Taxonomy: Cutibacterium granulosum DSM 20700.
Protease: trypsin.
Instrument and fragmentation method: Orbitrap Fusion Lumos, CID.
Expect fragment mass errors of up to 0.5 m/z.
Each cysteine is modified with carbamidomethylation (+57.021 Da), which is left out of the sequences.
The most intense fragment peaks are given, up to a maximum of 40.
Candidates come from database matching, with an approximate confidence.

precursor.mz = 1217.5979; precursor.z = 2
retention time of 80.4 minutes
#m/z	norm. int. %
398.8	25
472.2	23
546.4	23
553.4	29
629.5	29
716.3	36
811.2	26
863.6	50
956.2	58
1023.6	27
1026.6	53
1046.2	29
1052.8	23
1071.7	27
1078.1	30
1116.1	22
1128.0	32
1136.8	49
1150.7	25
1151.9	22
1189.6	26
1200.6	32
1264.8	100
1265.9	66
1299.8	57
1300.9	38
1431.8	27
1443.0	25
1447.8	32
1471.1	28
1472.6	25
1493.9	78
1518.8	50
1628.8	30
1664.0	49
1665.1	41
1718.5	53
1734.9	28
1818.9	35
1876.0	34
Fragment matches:
629.5	y(5)
716.3	y(6)
863.6	y(7)
1026.6	y(8)
1189.6	y(9)
1447.8	y(11)
1518.8	y(12)
1718.5	b(15)
Top candidate: VM(ox)IAEGADIAEEYYFSILLDR
Match probability: 90%
Other candidates: nothing close
Cleavages seen: 7 of 20
Protein match: Succinate--CoA ligase [ADP-forming] subunit beta (sucC, U1FB21)
Residues: 89-109
Neutral mass: 2433.181 Da
Order not shown by the fragments: V1-I9, I17-R21